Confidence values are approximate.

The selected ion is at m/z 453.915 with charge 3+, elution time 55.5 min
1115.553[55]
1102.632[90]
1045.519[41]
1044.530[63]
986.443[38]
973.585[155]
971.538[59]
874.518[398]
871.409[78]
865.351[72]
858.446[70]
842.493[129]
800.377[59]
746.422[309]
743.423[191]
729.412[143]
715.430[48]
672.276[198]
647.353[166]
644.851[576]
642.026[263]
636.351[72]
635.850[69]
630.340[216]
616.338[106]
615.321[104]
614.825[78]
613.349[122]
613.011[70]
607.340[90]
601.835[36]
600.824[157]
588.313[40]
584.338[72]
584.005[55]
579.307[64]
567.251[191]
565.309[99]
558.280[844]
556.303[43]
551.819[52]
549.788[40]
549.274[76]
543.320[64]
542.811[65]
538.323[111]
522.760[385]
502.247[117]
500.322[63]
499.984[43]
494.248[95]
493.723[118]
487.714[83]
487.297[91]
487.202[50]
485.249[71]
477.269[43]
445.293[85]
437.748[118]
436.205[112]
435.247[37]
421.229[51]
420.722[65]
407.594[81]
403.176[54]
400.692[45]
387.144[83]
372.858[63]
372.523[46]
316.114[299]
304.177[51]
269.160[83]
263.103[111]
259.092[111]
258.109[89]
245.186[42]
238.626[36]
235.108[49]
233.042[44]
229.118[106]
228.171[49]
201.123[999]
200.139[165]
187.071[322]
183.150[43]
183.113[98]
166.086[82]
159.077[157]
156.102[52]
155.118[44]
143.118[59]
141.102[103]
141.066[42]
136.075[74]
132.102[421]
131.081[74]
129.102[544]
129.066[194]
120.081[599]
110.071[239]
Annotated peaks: 129.066 [b2], 132.102 [y1], 245.186 [y2], 258.109 [b3], 316.114 [int(GEE)], 403.176 [int(RMD)], 435.247 [b8^2+], 487.297 [y8^2+], 502.247 [int(VRMD)], 542.811 [y9-18^2+], 549.274 [b10-18^2+], 551.819 [y9^2+], 558.280 [b10^2+], 607.340 [y10-18^2+], 614.825 [b11^2+], 615.321 [b11^2+ isotope], 616.338 [y10^2+], 635.850 [y11-18^2+], 636.351 [y11-18^2+ isotope], 644.851 [y11^2+], 647.353 [y5], 746.422 [y6], 874.518 [y7], 973.585 [y8], 1102.632 [y9], 1115.553 [b10]
Suggested sequence: AGEEVKVRMDLL 0.99
Formula: C58H102N16O19S
Matched intensity: 34%
Bond coverage: 10 of 11
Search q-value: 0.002
From protein: Protein-glutamine gamma-glutamyltransferase 2 (TGM2, P21980)
Location: 644-655
Observed mass: 1358.723 Da
Order taken from the database: M9-D10
Apparently also in the isolation window: DIFDAKNACDHL [z=3] - 229.118 [b2], 269.160 [y2], 672.276 [y6], 800.377 [y7], 871.409 [y8], 986.443 [y9]

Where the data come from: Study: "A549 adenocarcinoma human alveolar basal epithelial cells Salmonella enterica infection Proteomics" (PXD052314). Species listed for the study: Escherichia coli and Homo sapiens. A549 cells infected with Salmonella enterica; MAPP proteasome-peptide isolation, proteasome pull-down and whole-cell extract; trypsin digestion for shotgun; label-free LC-MS/MS on Orbitrap Exploris 480. Experimental condition: strain: A549; material: cells. No protease was used to prepare these peptides. MS instrument: Orbitrap Exploris 480 | fragmentation: HCD.